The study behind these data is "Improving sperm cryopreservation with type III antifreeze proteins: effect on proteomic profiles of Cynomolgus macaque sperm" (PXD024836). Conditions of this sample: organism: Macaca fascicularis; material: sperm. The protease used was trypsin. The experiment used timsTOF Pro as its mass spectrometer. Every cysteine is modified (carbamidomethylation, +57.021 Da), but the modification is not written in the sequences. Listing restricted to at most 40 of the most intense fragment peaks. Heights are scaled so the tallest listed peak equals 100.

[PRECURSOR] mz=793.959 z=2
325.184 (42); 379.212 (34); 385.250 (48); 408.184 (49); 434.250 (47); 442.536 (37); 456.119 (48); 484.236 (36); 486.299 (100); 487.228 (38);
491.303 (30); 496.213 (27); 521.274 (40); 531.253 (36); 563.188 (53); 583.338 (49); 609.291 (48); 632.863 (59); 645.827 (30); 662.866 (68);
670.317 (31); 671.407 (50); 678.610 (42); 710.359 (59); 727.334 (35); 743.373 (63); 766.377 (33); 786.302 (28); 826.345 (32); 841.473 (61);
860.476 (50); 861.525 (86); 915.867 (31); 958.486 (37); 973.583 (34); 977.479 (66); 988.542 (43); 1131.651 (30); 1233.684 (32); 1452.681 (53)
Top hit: LIQTSALNFLTPLR
P(correct): 75%
Not ruled out: something unlisted (25%)
Matched peaks: 385.250: y3, 486.299: y4, 841.473: b8, 973.583: y8, 988.542: b9, 1131.651: y10